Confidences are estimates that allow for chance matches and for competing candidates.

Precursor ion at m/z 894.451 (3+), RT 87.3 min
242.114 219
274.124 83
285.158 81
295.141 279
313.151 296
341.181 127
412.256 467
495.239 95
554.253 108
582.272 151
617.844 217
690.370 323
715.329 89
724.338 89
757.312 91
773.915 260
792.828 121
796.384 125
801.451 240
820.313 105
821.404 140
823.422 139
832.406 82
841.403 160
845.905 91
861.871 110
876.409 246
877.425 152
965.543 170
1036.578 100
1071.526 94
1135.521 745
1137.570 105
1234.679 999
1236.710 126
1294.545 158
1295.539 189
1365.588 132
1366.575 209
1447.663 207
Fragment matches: y14 = 1234.679; b11 = 1135.521; y4 = 412.256; int(QPS) = 313.151; int(QPS-H2O) = 295.141; y17++ = 773.915; y14++ = 617.844; b14 = 1447.663; y11 = 965.543; b5 = 582.272; int(PTAA) = 341.181; y12 = 1036.578; b4 = 495.239; b11-CH4SO = 1071.526; b14-H2O++ = 715.329; b14++ = 724.338; int(AAAA) = 285.158
Peptide candidates:
1. M[+15.9949]HPISP[+15.9949]GSAPQPSQPTAAPTAAAAPPAK (prob. 15%)
2. M[+15.9949]HPISPGSAP[+15.9949]QPSQPTAAPTAAAAPPAK (prob. 15%)
Too few site-determining ions to place the modification firmly.
Measured neutral mass: 2680.331 Da

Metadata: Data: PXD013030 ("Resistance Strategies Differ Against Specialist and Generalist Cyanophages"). Recorded for this sample: organism: Synechococcus; treatment: cyanophage infection. Digestion was done with trypsin. Instrument: Q Exactive, HCD.